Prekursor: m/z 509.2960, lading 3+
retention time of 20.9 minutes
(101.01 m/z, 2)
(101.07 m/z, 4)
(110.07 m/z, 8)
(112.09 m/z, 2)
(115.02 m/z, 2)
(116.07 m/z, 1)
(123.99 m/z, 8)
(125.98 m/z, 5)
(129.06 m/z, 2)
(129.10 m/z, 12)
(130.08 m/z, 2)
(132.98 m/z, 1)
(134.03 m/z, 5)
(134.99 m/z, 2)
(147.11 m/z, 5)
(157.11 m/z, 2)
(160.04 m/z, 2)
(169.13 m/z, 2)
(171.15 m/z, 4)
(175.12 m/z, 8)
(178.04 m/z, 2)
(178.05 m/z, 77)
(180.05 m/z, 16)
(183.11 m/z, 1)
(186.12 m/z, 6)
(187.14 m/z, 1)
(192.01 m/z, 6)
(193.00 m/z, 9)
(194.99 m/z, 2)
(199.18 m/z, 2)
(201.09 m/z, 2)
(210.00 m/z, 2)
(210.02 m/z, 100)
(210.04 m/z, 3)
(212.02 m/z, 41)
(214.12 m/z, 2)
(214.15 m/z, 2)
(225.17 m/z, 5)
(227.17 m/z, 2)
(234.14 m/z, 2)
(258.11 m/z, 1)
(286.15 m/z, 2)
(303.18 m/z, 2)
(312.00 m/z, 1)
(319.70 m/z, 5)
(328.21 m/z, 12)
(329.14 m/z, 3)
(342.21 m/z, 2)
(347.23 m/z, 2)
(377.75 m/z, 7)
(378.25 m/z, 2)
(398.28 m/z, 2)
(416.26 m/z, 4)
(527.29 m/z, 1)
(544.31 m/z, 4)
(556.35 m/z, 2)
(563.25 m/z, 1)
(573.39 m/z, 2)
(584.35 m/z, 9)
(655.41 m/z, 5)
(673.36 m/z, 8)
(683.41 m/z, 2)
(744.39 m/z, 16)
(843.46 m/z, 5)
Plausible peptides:
1. RLKGEVVAEQLQR, highly likely, 90%
Modified residues: none
Molecular formula: C65H116N22O20
Calculated mass: 1524.8736 Da
Precursor error: -4.9 ppm
Protein: Uncharacterized RNA methyltransferase SCO5901 (SCO5901, O54099)
Species: Streptomyces coelicolor
Neutral mass: 1524.866 Da
Residues the ladder does not order: R1-K3, G4-E5
Fragment matches: 101.07 is Imm-Q, 112.09 is Imm-R-NH3, 157.11 is y1-H2O, 175.12 is y1, 286.15 is y2-NH3, 303.18 is y2, 342.21 is b6^2, 398.28 is b3, 416.26 is y3, 527.29 is y4-NH3, 544.31 is y4, 556.35 is a5, 584.35 is b5, 673.36 is y5, 683.41 is b6, 744.39 is y6, 843.46 is y7

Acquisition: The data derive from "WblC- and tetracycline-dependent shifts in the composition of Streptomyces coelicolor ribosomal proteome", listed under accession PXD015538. Species of origin: Streptomyces coelicolor A3(2). Experimental condition: strain: A3(2); material: 70S ribosome fraction; genotype: wild type; treatment: untreated. Digestion of the proteins employed trypsin. Precursors were fragmented using HCD; instrument: Q Exactive.